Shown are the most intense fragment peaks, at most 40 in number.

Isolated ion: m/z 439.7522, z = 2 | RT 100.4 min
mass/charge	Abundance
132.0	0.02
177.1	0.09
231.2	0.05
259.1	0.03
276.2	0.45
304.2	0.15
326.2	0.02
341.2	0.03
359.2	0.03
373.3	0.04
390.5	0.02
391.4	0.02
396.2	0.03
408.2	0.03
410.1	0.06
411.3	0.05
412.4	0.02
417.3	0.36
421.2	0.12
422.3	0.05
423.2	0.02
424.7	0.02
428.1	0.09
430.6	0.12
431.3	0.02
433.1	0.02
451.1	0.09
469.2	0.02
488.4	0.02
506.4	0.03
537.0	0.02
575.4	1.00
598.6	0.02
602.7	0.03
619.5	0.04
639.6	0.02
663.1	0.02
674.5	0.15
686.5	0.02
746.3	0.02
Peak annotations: y3 +LIK (373.3), y5 +SD (575.4), y6 +V (674.5), b2 +(+57.02)-FV (304.2), b5 +SDL (619.5), a1 (177.1), a2 (276.2), precursor-H2O++ (430.6)
Shortlist:
* (+57.02)-FVSDLIK	strong
PTMs: carbamidomethylation on the N-terminus; Precursor mass error: -1.2 ppm; Intensity explained: 59%; Cleavages seen: 4 of 6; From protein: Polyamine aminopropyltransferase (speE, P70998); Location: 270-276; Species: Bacillus subtilis

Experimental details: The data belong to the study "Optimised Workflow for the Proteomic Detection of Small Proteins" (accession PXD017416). Sample from Bacillus subtilis subsp. subtilis str. 168. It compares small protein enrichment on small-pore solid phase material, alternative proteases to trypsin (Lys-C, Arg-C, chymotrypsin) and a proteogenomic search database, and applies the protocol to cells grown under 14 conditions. Enzyme: trypsin. The method of fragmentation was CID. Expect fragment mass errors of up to 0.5 m/z.